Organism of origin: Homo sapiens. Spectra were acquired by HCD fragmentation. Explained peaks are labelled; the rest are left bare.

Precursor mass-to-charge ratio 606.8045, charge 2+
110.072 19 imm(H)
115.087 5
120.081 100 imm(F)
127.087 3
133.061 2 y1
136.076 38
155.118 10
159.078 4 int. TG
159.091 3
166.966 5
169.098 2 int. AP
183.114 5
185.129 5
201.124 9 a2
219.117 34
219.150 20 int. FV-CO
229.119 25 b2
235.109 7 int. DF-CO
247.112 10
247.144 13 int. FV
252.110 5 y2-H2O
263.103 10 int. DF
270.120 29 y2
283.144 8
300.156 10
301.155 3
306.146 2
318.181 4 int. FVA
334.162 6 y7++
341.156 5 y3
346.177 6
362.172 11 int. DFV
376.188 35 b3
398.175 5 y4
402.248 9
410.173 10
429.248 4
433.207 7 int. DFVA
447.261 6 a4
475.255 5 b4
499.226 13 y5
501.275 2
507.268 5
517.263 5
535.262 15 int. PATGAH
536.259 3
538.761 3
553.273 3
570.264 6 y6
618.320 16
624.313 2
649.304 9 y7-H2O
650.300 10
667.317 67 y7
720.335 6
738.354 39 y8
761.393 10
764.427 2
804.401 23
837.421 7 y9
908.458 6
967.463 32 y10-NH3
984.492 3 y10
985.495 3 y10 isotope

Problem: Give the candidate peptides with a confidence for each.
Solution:
#1 LDFVAPATGAHN 0.99

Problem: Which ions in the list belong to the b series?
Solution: b2, b3 and b4.

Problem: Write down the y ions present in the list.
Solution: y1, y2, y3, y4, y5, y6, y7, y8, y9 and y10.

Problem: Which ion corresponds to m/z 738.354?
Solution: Ion y8 is the peak at m/z 738.354: the last 8 residues (APATGAHN), charge 1+.

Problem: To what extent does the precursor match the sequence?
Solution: Using the theoretical m/z of 606.8040, one obtains an error of +0.8 ppm.